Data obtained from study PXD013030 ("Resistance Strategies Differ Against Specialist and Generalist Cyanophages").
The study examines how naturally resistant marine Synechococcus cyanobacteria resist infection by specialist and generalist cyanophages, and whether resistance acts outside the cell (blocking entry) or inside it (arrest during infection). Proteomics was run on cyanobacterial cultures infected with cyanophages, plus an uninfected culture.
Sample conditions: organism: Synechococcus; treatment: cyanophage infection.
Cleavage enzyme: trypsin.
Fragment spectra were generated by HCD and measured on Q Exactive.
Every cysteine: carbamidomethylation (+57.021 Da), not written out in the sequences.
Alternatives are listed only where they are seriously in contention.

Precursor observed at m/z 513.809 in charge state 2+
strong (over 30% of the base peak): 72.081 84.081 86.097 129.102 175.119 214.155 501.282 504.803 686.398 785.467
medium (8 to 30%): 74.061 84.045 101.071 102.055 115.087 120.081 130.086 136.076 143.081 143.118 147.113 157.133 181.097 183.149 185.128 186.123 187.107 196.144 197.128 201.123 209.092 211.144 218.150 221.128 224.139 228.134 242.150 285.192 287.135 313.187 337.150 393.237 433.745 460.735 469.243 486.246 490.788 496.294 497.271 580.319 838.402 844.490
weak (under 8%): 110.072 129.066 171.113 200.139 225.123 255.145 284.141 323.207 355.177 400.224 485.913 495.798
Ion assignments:
y_1 +K 147.113
y_2 +A 218.150
y_4 +PW 501.282
y_6 +GK 686.398
y_7 +V 785.467
y_7(2+) 393.237
b_2 +QL 242.150
y_1-H2O 129.102
y_1-NH3 130.086
y_2-H2O 200.139
y_2-NH3 201.123
b_2-H2O 224.139
b_2-NH3 225.123
b_3-H2O 323.207
a_1 101.071
a_2 214.155
precursor-H2O(2+) 504.803
GK internal 186.123
PW internal 284.141
VGK internal 285.192
PWA internal 355.177
imm(V) 72.081
imm(Q-NH3) 84.045
imm(K-NH3) 84.081
imm(L/I) 86.097
Call: QLVGKPWAK (near certain, 99%)
Chemical formula: C49H79N13O11
Calculated monoisotopic mass: 1025.6022 Da
Matched intensity: 60%
Cleavages seen: 5 of 8
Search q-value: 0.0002
Neutral mass: 1025.603 Da